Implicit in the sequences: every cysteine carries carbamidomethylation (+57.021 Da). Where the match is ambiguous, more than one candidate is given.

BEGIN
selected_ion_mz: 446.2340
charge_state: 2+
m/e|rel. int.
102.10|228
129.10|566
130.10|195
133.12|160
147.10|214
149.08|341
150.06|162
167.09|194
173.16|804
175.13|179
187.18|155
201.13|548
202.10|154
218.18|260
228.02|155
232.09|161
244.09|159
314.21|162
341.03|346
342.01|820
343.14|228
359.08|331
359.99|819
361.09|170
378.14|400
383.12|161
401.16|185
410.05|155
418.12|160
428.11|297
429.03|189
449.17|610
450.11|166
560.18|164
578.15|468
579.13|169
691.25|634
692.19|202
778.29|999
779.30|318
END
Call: ISLEACAK (almost certain, 99%)
Chemical formula: C37H66N10O13S
Precursor error: +0.3 ppm
Cleavages seen: 7 of 7
Order taken from the database: none
Peak assignments:
147.10,y1
218.18,y2
378.14,y3
449.17,y4
578.15,y5
691.25,y6
778.29,y7
201.13,b2
314.21,b3
129.10,y1-H2O
560.18,y5-H2O
173.16,a2
450.11,y4 13C
579.13,y5 13C
692.19,y6 13C
779.30,y7 13C

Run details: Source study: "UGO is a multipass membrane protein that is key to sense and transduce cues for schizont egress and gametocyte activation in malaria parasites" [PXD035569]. Sample species: Plasmodium berghei anka. The sample: strain: ANKA; material: purified gametocytes; extract: co-immunoprecipitation, on-bead trypsin digest. The measurements were made on Orbitrap Fusion Lumos. Fragment m/z values are accurate only to about 0.5.